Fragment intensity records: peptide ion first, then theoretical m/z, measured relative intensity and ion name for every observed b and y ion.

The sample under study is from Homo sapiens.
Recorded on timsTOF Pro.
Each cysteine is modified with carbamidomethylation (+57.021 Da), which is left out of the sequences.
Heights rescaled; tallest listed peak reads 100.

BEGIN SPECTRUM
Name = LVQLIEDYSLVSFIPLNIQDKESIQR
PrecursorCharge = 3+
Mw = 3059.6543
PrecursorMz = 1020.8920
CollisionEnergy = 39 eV
| MZ | RA | annotation |
| ---: | ---: | ---: |
| 341.218 | 57 | b3 |
| 454.302 | 40 | b4 |
| 567.386 | 33 | b5 |
| 696.429 | 46 | b6 |
| 720.894 | 93 | y12(2+) |
| 894.486 | 25 | y15(2+) |
| 944.020 | 70 | y16(2+) |
| 1000.562 | 65 | y17(2+) |
| 1061.551 | 19 | b9 |
| 1125.610 | 85 | y19(2+) |
| 1183.124 | 100 | y20(2+) |
| 1247.645 | 80 | y21(2+) |
| 1360.729 | 17 | y23(2+) |
END SPECTRUM

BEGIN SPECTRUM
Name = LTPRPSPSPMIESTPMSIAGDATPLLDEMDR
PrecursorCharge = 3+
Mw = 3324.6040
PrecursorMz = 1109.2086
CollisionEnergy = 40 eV
| MZ | RA | annotation |
| ---: | ---: | ---: |
| 652.378 | 50 | b6 |
| 665.256 | 42 | y5 |
| 702.327 | 55 | y13(2+) |
| 747.885 | 100 | b14(2+) |
| 916.432 | 54 | y17(2+) |
| 961.989 | 40 | b18(2+) |
| 988.477 | 29 | y8 |
| 997.508 | 68 | b19(2+) |
| 1064.556 | 47 | b10 |
| 1083.532 | 48 | b21(2+) |
| 1275.589 | 18 | y11 |
| 1332.610 | 37 | y12 |
END SPECTRUM

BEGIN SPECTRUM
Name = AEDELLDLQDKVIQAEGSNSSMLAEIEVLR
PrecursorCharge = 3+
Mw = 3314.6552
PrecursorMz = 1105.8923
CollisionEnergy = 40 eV
| MZ | RA | annotation |
| ---: | ---: | ---: |
| 516.314 | 68 | y4 |
| 558.241 | 44 | b5 |
| 629.398 | 31 | y5 |
| 741.888 | 61 | b13(2+) |
| 758.441 | 63 | y6 |
| 817.906 | 82 | y15(2+) |
| 829.478 | 35 | y7 |
| 841.436 | 100 | b15(2+) |
| 899.436 | 39 | b8 |
| 917.454 | 23 | y17(2+) |
| 942.562 | 43 | y8 |
| 977.984 | 39 | b18(2+) |
| 1035.005 | 89 | b19(2+) |
| 1073.602 | 75 | y9 |
| 1078.521 | 46 | b20(2+) |
| 1160.634 | 61 | y10 |
| 1505.763 | 41 | y14 |
END SPECTRUM

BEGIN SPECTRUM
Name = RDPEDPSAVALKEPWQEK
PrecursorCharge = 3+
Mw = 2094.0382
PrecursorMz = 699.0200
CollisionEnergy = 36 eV
| MZ | RA | annotation |
| ---: | ---: | ---: |
| 369.188 | 35 | b3 |
| 472.745 | 42 | y7(2+) |
| 613.258 | 44 | b5 |
| 687.346 | 83 | y5 |
| 704.857 | 60 | b13(2+) |
| 710.310 | 26 | b6 |
| 797.342 | 21 | b7 |
| 816.389 | 39 | y6 |
| 868.380 | 85 | b8 |
| 944.484 | 8 | y7 |
| 967.448 | 35 | b9 |
| 1038.485 | 57 | b10 |
| 1057.568 | 100 | y8 |
| 1128.605 | 16 | y9 |
| 1227.673 | 27 | y10 |
END SPECTRUM

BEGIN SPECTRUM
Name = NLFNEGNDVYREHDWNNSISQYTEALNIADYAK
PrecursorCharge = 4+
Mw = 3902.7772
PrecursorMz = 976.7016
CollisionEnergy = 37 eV
| MZ | RA | annotation |
| ---: | ---: | ---: |
| 496.240 | 100 | y4 |
| 554.288 | 97 | y10(2+) |
| 567.277 | 46 | y5 |
| 680.361 | 71 | y6 |
| 750.372 | 21 | y13(2+) |
| 794.404 | 63 | y7 |
| 1107.568 | 78 | y10 |
| 1208.616 | 77 | y11 |
| 1267.060 | 70 | b21(2+) |
| 1371.679 | 82 | y12 |
END SPECTRUM

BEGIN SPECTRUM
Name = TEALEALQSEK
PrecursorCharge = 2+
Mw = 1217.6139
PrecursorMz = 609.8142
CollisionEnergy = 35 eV
| MZ | RA | annotation |
| ---: | ---: | ---: |
| 231.098 | 100 | b2 |
| 276.155 | 65 | y2 |
| 302.135 | 77 | b3 |
| 363.187 | 80 | y3 |
| 415.219 | 72 | b4 |
| 491.246 | 61 | y4 |
| 604.330 | 57 | y5 |
| 675.367 | 47 | y6 |
| 804.410 | 47 | y7 |
| 917.494 | 64 | y8 |
| 988.531 | 45 | y9 |
END SPECTRUM

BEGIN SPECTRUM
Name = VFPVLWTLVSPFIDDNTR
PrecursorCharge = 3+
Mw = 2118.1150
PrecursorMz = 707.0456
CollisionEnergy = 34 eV
| MZ | RA | annotation |
| ---: | ---: | ---: |
| 390.210 | 69 | y3 |
| 532.754 | 25 | y9(2+) |
| 638.830 | 8 | y11(2+) |
| 733.348 | 41 | y6 |
| 843.476 | 72 | b7 |
| 880.416 | 43 | y7 |
| 977.469 | 59 | y8 |
| 1064.501 | 100 | y9 |
| 1239.714 | 57 | b11 |
END SPECTRUM

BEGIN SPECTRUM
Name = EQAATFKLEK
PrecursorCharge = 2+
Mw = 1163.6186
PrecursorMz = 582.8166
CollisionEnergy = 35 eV
| MZ | RA | annotation |
| ---: | ---: | ---: |
| 276.155 | 66 | y2 |
| 517.334 | 44 | y4 |
| 664.403 | 61 | y5 |
| 765.451 | 53 | y6 |
| 836.488 | 100 | y7 |
| 889.478 | 32 | b8 |
| 907.525 | 29 | y8 |
END SPECTRUM

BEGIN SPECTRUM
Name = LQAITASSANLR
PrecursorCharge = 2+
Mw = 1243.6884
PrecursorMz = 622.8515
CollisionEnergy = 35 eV
| MZ | RA | annotation |
| ---: | ---: | ---: |
| 242.150 | 52 | b2 |
| 313.187 | 38 | b3 |
| 402.246 | 35 | y3 |
| 426.271 | 28 | b4 |
| 560.315 | 20 | y5 |
| 647.347 | 34 | y6 |
| 718.384 | 70 | y7 |
| 819.432 | 100 | y8 |
| 932.516 | 52 | y9 |
| 1003.553 | 31 | y10 |
END SPECTRUM

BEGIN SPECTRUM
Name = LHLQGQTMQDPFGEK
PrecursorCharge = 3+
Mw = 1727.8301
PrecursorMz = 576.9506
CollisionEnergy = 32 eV
| MZ | RA | annotation |
| ---: | ---: | ---: |
| 333.177 | 53 | y3 |
| 364.234 | 47 | b3 |
| 389.714 | 100 | b7(2+) |
| 492.293 | 87 | b4 |
| 549.314 | 44 | b5 |
| 577.298 | 59 | y5 |
| 677.373 | 90 | b6 |
| 692.325 | 21 | y6 |
| 778.421 | 26 | b7 |
| 820.384 | 64 | y7 |
| 951.424 | 19 | y8 |
| 1052.472 | 34 | y9 |
END SPECTRUM

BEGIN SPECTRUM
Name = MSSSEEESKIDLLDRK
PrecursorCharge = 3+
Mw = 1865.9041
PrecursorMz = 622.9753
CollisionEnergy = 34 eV
| MZ | RA | annotation |
| ---: | ---: | ---: |
| 303.214 | 36 | y2 |
| 418.241 | 54 | y3 |
| 500.811 | 58 | y8(2+) |
| 531.325 | 33 | y4 |
| 544.327 | 100 | y9(2+) |
| 608.848 | 77 | y10(2+) |
| 644.409 | 37 | y5 |
| 651.229 | 78 | b6 |
| 673.370 | 48 | y11(2+) |
| 737.891 | 10 | y12(2+) |
| 759.436 | 63 | y6 |
| 781.407 | 66 | y13(2+) |
| 824.923 | 43 | y14(2+) |
| 868.439 | 50 | y15(2+) |
| 872.520 | 61 | y7 |
| 1000.615 | 26 | y8 |
| 1087.647 | 37 | y9 |
| 1216.690 | 6 | y10 |
| 1345.732 | 39 | y11 |
END SPECTRUM

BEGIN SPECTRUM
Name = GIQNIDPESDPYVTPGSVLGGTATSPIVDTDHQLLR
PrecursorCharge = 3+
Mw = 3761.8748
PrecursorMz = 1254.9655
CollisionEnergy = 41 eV
| MZ | RA | annotation |
| ---: | ---: | ---: |
| 526.298 | 100 | b5 |
| 867.421 | 40 | b8 |
| 890.963 | 65 | y17(2+) |
| 1069.480 | 49 | b10 |
| 1117.592 | 67 | y22(2+) |
| 1168.116 | 82 | y23(2+) |
| 1329.596 | 56 | b12 |
END SPECTRUM

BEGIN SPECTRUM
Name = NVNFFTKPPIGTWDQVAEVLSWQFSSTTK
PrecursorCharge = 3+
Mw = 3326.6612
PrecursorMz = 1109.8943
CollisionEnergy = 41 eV
| MZ | RA | annotation |
| ---: | ---: | ---: |
| 328.162 | 58 | b3 |
| 436.240 | 30 | y4 |
| 475.230 | 57 | b4 |
| 523.277 | 100 | b9(2+) |
| 622.298 | 34 | b5 |
| 670.341 | 76 | y6 |
| 723.346 | 8 | b6 |
| 791.909 | 54 | y14(2+) |
| 798.399 | 33 | y7 |
| 851.441 | 32 | b7 |
| 873.436 | 84 | b15(2+) |
| 913.452 | 7 | y16(2+) |
| 922.970 | 38 | b16(2+) |
| 948.494 | 41 | b8 |
| 958.489 | 69 | b17(2+) |
| 984.479 | 50 | y8 |
| 1006.492 | 53 | y17(2+) |
| 1023.010 | 65 | b18(2+) |
| 1071.510 | 65 | y9 |
| 1072.544 | 65 | b19(2+) |
| 1172.602 | 8 | b21(2+) |
| 1184.595 | 40 | y10 |
| 1265.642 | 17 | b22(2+) |
| 1283.663 | 24 | y11 |
| 1316.700 | 14 | b12 |
| 1412.706 | 25 | y12 |
| 1446.721 | 66 | b25(2+) |
| 1540.761 | 74 | b27(2+) |
END SPECTRUM

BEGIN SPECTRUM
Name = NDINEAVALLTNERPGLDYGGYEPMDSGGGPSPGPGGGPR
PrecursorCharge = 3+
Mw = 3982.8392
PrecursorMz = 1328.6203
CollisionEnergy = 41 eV
| MZ | RA | annotation |
| ---: | ---: | ---: |
| 694.363 | 73 | y8 |
| 756.352 | 69 | b7 |
| 804.857 | 72 | y18(2+) |
| 878.448 | 100 | y10 |
| 1216.035 | 89 | y26(2+) |
| 1397.691 | 100 | b13 |
| 1415.628 | 70 | y29(2+) |
| 1614.754 | 62 | y33(2+) |
END SPECTRUM